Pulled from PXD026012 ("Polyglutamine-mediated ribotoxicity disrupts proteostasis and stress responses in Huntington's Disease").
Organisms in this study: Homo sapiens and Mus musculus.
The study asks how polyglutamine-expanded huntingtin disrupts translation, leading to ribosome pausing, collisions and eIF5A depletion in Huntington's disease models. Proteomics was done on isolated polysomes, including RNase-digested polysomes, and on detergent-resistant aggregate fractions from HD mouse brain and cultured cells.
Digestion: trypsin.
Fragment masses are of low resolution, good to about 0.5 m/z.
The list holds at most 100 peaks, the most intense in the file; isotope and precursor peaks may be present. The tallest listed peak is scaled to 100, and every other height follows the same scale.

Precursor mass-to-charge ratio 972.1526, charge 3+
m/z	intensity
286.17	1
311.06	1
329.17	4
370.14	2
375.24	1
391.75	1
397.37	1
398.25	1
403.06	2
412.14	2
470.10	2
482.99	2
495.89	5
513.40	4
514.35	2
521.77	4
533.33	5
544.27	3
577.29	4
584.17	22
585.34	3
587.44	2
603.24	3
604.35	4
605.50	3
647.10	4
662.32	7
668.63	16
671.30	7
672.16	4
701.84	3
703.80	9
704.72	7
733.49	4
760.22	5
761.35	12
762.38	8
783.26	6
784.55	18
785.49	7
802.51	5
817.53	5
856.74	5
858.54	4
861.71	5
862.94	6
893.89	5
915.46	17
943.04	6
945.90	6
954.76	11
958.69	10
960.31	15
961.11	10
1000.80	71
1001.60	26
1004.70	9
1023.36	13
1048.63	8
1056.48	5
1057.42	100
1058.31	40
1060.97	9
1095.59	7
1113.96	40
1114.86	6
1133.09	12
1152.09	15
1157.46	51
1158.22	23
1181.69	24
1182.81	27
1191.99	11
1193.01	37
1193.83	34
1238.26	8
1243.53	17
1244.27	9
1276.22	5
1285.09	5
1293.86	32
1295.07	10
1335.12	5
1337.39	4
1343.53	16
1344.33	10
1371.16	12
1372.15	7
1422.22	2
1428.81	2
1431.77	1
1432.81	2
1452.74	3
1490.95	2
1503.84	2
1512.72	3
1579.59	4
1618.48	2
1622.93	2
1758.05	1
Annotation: 329.17 -> b2, 412.14 -> b3-H2O, 482.99 -> y8++, 533.33 -> y4, 584.17 -> b5-H2O, 585.34 -> b5-H2O isotope, 604.35 -> y10++, 668.63 -> y12++, 671.30 -> b6-H2O, 703.80 -> y13++, 760.22 -> y6, 802.51 -> b7, 817.53 -> y7, 861.71 -> y16++, 915.46 -> b8, 943.04 -> y17++, 1000.80 -> y18++, 1057.42 -> y19++, 1113.96 -> y20++, 1157.46 -> y21++, 1182.81 -> b22-H2O++, 1191.99 -> b22++, 1193.01 -> y22++, 1243.53 -> y23++, 1293.86 -> y24++, 1343.53 -> y25++, 1371.16 -> b25++, 1579.59 -> b14
Suggested sequence: (+43.01)-WVTTASLLDYDTVAGADKFGNIC(+57.02)VVR
Match probability: 0.90
Modified residues: carbamylation on the N-terminus and carbamidomethylation on C23
Monoisotopic mass: 2913.4331 Da
Matched intensity: 51%
Cleavages seen: 18 of 25
Order not fixed by the main ion series: D11-V13, G15-A16, D17-K18, N21-I22, C23-V25